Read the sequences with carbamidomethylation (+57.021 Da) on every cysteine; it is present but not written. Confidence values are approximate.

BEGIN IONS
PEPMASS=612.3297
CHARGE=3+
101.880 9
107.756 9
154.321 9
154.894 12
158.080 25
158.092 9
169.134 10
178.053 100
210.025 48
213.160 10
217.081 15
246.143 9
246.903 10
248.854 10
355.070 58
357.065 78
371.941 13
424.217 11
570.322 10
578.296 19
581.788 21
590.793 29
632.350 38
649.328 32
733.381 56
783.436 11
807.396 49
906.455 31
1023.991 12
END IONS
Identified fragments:
- b6, 570.322
- y5, 578.296
- y6, 649.328
- b7, 733.381
- y8, 807.396
- y9, 906.455
Best hit: AKADALYPVVSAASICAK - 90%
Mods: only the fixed ones | Explained intensity: 26% | Cleavages seen: 6 of 17 | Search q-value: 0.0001 | Source protein: Ribonuclease H2 subunit A (RNASEH2A, O75792) | Location: 166-183 | Measured neutral mass: 1833.967 Da | Stretches of unproven order: A1-L6, P8-V9, S11-A12, S14-K18

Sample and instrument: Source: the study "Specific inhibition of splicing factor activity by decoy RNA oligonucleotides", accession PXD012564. The sample was sourced from Homo sapiens. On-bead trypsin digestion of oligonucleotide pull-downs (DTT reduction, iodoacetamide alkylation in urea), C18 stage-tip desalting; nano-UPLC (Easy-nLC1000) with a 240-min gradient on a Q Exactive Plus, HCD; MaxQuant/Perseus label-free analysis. Recorded for this sample: strain: HEK293; material: nuclear extract; extract: biotinylated RNA oligonucleotide pull-down. Protease: trypsin. Peaks come from MaxQuant's processed lists, in which most multiply charged fragments are given as 1+.